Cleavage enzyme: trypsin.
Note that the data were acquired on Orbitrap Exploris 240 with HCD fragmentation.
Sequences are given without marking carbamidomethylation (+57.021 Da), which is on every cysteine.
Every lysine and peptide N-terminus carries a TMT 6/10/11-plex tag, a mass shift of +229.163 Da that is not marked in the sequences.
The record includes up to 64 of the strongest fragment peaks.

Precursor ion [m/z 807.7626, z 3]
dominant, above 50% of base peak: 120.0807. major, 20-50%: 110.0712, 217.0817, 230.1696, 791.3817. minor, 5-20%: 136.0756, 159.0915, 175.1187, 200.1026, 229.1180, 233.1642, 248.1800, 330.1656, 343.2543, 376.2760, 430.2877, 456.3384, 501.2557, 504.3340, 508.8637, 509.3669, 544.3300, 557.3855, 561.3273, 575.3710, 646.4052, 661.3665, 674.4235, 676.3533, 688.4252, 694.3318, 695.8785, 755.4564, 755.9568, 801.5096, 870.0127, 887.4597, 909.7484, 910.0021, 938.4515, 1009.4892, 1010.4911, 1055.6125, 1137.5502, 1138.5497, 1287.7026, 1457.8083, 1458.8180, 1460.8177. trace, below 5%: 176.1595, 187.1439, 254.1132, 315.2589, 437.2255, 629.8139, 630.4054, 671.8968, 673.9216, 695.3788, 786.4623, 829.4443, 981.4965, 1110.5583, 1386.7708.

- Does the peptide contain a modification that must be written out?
  Nope.

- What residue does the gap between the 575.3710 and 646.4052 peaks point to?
  Between the peaks lies a gap of 71.0342, matching alanine (A), for which the residue mass is 71.0371.

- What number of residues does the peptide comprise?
  Length: 17 residues.

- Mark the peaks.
  120.08 imm F; 230.17 intact tag; 110.07 imm H; 376.28 y1; 159.09 imm W; 430.29 y2-NH3; 501.26 b6++; 646.41 y5; 694.33 b9++; 661.37 b3; 504.33 y3; 575.37 y4; 200.10 internal AAG; 629.81 b8++; 437.23 b5++

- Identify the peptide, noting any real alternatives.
  FFHPDQWAELFQAAGAK
Estimated probability: 99%